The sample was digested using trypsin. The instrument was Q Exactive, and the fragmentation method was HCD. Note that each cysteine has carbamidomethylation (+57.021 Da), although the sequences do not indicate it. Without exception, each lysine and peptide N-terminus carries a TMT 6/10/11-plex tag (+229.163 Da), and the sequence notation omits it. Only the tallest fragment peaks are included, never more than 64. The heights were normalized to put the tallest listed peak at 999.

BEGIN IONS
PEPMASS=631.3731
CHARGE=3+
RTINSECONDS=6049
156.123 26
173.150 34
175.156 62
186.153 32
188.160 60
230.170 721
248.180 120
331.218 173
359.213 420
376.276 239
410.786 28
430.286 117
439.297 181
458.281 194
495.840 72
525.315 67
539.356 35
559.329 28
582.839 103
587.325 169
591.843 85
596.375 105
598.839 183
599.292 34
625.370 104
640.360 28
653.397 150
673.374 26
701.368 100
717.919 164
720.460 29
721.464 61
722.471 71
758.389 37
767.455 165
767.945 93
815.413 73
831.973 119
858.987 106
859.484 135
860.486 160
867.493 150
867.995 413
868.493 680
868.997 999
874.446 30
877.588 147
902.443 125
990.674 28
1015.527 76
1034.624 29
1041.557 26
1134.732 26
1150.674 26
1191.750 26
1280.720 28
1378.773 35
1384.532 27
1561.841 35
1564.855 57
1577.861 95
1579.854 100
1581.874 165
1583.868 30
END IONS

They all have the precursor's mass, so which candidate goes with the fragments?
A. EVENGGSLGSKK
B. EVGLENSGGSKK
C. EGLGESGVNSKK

A, which is EVENGGSLGSKK.

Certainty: 99%
Peak labels:
- tag ion, 230.170
- a1, 331.218
- b1, 359.213
- y1, 376.276
- y3^2+, 410.786
- a2, 430.286
- y4^2+, 439.297
- b2, 458.281
- y5^2+, 495.840
- y6^2+, 539.356
- a3, 559.329
- b3, 587.325
- y8^2+, 596.375
- parent-H2O^3+, 625.370
- y9^2+, 653.397
- a4, 673.374
- b4, 701.368
- y10^2+, 717.919
- b5, 758.389
- y11^2+, 767.455
- b6, 815.413
- a7, 874.446
- y4, 877.588
- b7, 902.443
- y5, 990.674
- b8, 1015.527
- y7, 1134.732
- y8, 1191.750